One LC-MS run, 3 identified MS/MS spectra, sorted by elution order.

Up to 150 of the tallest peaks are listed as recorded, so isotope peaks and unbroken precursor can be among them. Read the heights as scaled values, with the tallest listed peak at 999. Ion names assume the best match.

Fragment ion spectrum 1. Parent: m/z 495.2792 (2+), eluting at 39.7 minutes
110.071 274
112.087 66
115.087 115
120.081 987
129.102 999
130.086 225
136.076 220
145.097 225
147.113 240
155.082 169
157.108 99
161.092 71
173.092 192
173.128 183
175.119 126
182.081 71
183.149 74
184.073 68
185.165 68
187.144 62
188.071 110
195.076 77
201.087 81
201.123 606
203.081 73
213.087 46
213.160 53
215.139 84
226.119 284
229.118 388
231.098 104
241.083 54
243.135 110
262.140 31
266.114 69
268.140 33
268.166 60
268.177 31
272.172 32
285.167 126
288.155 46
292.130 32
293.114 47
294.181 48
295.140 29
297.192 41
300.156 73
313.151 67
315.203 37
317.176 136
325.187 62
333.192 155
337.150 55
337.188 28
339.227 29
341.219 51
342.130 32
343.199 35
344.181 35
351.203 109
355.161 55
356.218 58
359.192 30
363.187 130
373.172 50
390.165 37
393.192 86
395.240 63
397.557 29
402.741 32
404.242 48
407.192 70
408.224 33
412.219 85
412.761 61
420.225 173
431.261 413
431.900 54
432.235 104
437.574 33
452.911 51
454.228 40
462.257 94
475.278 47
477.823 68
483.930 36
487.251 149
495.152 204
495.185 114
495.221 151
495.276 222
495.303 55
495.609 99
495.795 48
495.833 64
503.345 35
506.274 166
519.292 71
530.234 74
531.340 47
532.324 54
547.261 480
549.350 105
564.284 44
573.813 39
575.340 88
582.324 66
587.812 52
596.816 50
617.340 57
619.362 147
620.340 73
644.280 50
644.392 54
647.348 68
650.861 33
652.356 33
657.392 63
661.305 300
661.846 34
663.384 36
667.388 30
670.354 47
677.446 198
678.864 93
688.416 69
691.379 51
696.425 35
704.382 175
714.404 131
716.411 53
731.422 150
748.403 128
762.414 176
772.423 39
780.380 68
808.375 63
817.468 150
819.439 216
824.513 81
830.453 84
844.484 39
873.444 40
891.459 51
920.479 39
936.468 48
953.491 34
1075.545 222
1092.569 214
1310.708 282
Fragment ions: y1 at 147.11 | y2 at 262.14 | y3 at 363.19 | y4 at 462.26 | y5 at 575.34 | y6 at 704.38 | y7 at 817.47 | b2 at 173.09 | y1-H2O at 129.10 | y1-NH3 at 130.09 | y6-NH3++ at 344.18 | b2-H2O at 155.08 | b3-H2O at 268.17 | a2 at 145.10 | prec++ at 495.28
What it could be: {"ATLEIVTDK": "90%"}
Elemental formula: C43H76N10O16
Calculated monoisotopic mass: 988.5441 Da
Precursor mass error: -0.2 ppm
Share of listed intensity explained: 18%
Taxon: Homo sapiens
Apparently also in the isolation window: RQFDNFKRVFK, charge 3, m/z 495.61; its peaks: b2 at 285.17 | y2 at 294.18 | b3 at 432.24 | b4 at 547.26 | y4 at 549.35 | b5 at 661.31 | y5 at 677.45 | b6 at 808.38 | y6 at 824.51 | b7 at 936.47 | b8 at 1092.57

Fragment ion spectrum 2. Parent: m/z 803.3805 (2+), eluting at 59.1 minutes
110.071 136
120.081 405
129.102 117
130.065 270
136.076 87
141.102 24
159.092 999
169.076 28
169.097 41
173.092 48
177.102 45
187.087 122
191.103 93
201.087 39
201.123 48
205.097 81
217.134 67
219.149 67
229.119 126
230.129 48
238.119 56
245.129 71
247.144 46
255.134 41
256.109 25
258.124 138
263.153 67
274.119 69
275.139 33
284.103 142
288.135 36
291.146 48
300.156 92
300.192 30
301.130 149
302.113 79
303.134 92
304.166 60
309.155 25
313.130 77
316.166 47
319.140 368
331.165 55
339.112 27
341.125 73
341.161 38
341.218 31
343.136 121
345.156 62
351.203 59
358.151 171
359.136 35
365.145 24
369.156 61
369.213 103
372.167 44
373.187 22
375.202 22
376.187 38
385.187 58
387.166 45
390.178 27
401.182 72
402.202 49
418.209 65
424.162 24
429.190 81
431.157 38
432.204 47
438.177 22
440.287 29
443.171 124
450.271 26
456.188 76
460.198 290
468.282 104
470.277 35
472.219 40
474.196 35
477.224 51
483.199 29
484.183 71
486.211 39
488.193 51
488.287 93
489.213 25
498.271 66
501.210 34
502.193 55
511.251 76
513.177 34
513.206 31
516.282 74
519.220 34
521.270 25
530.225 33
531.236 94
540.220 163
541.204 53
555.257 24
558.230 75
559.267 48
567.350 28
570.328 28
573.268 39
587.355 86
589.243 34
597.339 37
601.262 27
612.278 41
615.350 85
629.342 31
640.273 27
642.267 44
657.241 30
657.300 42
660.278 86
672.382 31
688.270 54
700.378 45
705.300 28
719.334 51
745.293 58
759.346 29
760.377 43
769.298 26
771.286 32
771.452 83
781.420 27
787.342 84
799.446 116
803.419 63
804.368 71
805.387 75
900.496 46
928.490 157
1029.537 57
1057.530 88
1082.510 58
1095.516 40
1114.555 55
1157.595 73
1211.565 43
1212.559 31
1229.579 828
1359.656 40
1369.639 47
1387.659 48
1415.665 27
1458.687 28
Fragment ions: y2 at 191.10 | y13 at 1458.69 | b2 at 245.13 | b5 at 629.34 | b6 at 700.38 | b7 at 799.45 | b8 at 928.49 | b9 at 1057.53 | b10 at 1114.56 | b11 at 1229.58 | b12 at 1415.67 | y2-H2O at 173.09 | y4-H2O at 474.20 | b11-H2O at 1211.57 | a2 at 217.13 | a6 at 672.38 | a7 at 771.45 | a8 at 900.50 | a9 at 1029.54 | a12 at 1387.66 | internal AVE at 300.16 | internal GDW at 359.14 | Imm-F at 120.08 | Imm-W at 159.09 | b11-H2O isotope at 1212.56
What it could be: {"FPLRDAVEEGDWTA": "99%"}
Elemental formula: C72H104N18O24
Calculated monoisotopic mass: 1604.7471 Da
Precursor mass error: -0.4 ppm
Share of listed intensity explained: 31%
Taxon: Homo sapiens

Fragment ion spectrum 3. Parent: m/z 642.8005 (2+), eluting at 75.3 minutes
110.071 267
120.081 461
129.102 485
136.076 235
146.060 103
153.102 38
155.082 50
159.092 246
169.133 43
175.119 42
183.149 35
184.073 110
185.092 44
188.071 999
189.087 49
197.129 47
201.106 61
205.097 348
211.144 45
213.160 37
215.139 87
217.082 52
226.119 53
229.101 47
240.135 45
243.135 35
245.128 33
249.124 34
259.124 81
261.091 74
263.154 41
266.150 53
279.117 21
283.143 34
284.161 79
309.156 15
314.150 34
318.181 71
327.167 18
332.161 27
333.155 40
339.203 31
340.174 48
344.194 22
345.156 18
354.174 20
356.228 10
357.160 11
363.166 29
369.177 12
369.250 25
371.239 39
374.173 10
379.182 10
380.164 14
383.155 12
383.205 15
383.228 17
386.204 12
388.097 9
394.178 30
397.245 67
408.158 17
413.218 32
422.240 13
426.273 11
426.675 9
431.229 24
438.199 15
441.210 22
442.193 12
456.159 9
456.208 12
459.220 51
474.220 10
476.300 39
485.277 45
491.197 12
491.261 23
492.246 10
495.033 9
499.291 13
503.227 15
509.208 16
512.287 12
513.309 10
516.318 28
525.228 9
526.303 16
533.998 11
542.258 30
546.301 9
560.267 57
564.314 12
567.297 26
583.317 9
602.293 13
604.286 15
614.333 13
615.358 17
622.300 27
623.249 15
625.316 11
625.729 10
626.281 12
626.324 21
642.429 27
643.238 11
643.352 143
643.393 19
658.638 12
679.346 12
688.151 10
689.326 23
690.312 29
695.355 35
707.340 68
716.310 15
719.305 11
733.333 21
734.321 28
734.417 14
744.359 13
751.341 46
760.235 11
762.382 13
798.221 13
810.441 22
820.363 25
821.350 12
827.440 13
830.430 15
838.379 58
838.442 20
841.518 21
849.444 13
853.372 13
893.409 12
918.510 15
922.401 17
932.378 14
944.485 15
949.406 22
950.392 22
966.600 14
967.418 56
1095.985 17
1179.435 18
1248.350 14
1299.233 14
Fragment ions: y1 at 205.10 | y2 at 318.18 | b2 at 217.08 | b4 at 459.22 | b5 at 560.27 | b6 at 707.34 | b6++ at 354.17 | b7 at 838.38 | b8 at 967.42 | b3-H2O at 327.17 | b4-H2O at 441.21 | b4-NH3 at 442.19 | b5-H2O at 542.26 | b6-H2O at 689.33 | b6-NH3 at 690.31 | b7-H2O at 820.36 | b7-NH3 at 821.35 | b8-H2O at 949.41 | b8-NH3 at 950.39 | a2 at 189.09 | a6 at 679.35 | internal KNT at 344.19 | internal NTF-H2O at 345.16 | internal NTF at 363.17 | internal MEI at 374.17 | internal TFM at 380.16 | internal FME at 408.16 | internal KNTF at 491.26 | internal TFME at 509.21 | Imm-F at 120.08 | Imm-W at 159.09
What it could be: {"SEKNTFMEIW": "99%"}
Elemental formula: C58H85N13O18S
Calculated monoisotopic mass: 1283.5856 Da
Precursor mass error: +0.6 ppm
Share of listed intensity explained: 27%
Taxon: Homo sapiens

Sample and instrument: Sample organism: Homo sapiens. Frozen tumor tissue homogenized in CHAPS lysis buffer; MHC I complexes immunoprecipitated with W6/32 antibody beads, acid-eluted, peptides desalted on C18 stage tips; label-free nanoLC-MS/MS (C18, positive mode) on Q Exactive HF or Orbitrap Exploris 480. Conditions of this sample: material: lung tumor tissue; clinical group: non-small cell lung carcinoma; extract: MHC class I immunoprecipitation (W6/32), eluted peptides. No protease step here; the peptides were measured undigested.